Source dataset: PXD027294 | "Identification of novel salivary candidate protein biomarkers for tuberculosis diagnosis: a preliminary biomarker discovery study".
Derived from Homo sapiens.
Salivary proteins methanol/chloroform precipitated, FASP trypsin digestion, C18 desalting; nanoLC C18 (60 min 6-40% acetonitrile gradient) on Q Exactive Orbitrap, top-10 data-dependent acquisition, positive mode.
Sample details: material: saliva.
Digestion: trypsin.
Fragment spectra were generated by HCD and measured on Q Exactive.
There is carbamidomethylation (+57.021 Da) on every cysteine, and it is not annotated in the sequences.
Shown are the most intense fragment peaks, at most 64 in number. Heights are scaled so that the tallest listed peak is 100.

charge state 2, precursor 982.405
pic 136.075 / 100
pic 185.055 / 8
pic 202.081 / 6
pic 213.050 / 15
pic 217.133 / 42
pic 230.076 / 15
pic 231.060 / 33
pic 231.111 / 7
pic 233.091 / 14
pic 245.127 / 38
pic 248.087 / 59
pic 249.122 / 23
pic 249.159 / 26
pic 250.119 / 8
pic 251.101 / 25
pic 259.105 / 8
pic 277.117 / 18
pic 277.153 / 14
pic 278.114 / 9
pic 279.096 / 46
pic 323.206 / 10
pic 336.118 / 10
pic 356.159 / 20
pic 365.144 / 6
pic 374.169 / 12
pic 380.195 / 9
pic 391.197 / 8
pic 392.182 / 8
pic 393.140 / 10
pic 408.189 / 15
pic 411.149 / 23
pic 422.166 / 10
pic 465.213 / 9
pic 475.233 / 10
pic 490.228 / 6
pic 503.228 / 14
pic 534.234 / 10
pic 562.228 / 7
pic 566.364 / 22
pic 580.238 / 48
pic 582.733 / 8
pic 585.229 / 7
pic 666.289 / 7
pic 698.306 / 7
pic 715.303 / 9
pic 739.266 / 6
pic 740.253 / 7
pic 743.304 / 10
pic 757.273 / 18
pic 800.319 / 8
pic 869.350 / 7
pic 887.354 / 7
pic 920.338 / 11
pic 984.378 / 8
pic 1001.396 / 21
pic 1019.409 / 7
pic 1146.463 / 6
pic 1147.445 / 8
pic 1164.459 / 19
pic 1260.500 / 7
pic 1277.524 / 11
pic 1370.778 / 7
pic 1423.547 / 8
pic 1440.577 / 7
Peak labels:
248.087  y2
411.149  y3
277.117  b2
374.169  b3
1019.409  b8
1440.577  b12
230.076  y2-H2O
231.060  y2-NH3
393.140  y3-H2O
259.105  b2-H2O
356.159  b3-H2O
503.228  b4-H2O
666.289  b5-H2O
1001.396  b8-H2O
1423.547  b12-NH3
249.122  a2
202.081  SN internal
217.133  FP-CO internal
245.127  FP internal
249.159  YL-CO internal
250.119  NY-CO internal
251.101  DY-CO internal
277.153  YL internal
278.114  NY internal
279.096  DY internal
336.118  YGD internal
365.144  SNY internal
391.197  NYL internal
392.182  LYD internal
408.189  PFY internal
422.166  YGSN internal
465.213  PFYG internal
580.238  PFYGD internal
743.304  PFYGDY internal
136.075  immonium Y
Sequence: EFPFYGDYGSNYLYDN, probability 0.90
Modifications: none
Monoisotopic mass: 1962.7948 Da
Bond coverage: 6 of 15
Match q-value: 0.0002
Taxon: Homo sapiens
Stretches of unproven order: E1-F2, F4-Y8, G9-Y12, D15-N16